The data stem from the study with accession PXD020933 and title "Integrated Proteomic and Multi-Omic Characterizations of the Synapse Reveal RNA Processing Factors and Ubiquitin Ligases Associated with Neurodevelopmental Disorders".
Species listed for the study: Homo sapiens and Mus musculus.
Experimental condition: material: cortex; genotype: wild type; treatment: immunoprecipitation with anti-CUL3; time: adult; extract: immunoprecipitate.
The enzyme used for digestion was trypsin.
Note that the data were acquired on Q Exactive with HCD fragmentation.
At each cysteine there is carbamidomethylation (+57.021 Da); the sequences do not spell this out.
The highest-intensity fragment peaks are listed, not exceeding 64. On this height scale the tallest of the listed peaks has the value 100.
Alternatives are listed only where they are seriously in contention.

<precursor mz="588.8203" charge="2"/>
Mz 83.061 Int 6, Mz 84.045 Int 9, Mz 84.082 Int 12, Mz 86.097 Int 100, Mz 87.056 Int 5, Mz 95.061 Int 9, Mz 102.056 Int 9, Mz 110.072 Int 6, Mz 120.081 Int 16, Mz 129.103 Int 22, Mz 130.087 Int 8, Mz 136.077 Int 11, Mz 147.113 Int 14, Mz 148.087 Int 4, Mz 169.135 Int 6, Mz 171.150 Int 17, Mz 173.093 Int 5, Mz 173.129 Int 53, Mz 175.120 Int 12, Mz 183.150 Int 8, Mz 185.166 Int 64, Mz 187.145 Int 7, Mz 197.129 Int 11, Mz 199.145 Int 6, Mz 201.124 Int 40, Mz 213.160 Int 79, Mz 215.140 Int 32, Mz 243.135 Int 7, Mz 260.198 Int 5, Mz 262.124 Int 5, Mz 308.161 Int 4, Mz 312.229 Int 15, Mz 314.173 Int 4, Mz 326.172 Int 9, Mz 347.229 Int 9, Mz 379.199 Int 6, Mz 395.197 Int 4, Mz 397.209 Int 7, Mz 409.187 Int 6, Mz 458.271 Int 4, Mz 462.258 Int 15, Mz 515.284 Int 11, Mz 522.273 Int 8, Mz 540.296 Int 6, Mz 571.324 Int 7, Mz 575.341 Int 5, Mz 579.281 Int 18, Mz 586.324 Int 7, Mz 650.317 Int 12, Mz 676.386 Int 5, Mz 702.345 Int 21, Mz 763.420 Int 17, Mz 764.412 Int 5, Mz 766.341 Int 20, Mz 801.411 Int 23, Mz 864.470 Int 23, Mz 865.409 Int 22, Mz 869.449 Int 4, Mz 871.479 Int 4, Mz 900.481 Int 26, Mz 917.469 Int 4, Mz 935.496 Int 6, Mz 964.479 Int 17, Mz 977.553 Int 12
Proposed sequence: VLVVDQ[+0.9840]LSM[+15.9949]R
Conf.: very high, 98%
Close rivals: -
Modifications: deamidation on Q6 and oxidation on M9
Precursor error: +3.4 ppm
Intensity explained: 44%
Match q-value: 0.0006
From protein: Syntaxin-binding protein 1 (STXBP1, P61764)
Residues: 30-39
Species: Homo sapiens
Neutral mass: 1175.626 Da
Peak assignments: 86.10 -> immonium L/I, 213.16 -> b2, 185.17 -> a2, 900.48 -> y8-CH4SO, 801.41 -> y7-CH4SO, 865.41 -> y7, 702.35 -> y6-CH4SO, 766.34 -> y6, 964.48 -> y8, 312.23 -> b3, 175.12 -> y1, 522.27 -> y4, 409.19 -> y3, 458.27 -> y4-CH4SO, 314.17 -> int(VVD)